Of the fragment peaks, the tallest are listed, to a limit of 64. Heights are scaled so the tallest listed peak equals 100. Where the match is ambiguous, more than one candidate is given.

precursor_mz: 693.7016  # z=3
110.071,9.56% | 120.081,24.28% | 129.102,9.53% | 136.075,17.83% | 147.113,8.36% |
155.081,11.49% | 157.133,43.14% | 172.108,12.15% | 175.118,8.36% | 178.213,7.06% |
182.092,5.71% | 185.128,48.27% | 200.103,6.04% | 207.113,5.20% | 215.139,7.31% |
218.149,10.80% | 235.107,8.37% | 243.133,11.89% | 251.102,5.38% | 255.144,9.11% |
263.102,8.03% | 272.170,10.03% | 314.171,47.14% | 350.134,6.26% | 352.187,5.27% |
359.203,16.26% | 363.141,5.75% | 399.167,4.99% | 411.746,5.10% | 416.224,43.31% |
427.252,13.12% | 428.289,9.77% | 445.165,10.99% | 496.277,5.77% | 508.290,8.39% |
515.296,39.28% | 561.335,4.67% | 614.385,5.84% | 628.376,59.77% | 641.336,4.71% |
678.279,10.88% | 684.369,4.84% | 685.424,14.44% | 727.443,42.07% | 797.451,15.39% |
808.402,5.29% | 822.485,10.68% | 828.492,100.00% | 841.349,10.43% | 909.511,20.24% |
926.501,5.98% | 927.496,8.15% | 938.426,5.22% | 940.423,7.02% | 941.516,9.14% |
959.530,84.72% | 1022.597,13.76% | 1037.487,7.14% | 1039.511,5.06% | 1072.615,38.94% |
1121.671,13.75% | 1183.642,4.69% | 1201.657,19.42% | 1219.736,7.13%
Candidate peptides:
1) QAFDYAYVVLSHAVSPIAK: 99%
Modified residues: none
Molecular formula: C98H147N23O27
Precursor mass error: -0.3 ppm
Share of listed intensity explained: 24%
Bond coverage: 10 of 18
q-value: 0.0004
Neutral mass: 2078.083 Da
Ion assignments: 147.11 y_1; 218.15 y_2; 428.29 y_4; 614.39 y_6; 685.42 y_7; 822.49 y_8; 411.75 y_8^2; 909.51 y_9; 1022.60 y_10; 1121.67 y_11; 561.34 y_11^2; 200.10 b_2; 129.10 y_1-H2O; 182.09 b_2-H2O; 445.17 b_4-NH3; 678.28 b_6-H2O; 841.35 b_7-H2O; 940.42 b_8-H2O; 172.11 a_2; 350.13 internal DYA; 110.07 Imm-H; 120.08 Imm-F; 136.08 Imm-Y

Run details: Cleavage enzyme: trypsin. MS used: Orbitrap Fusion Lumos.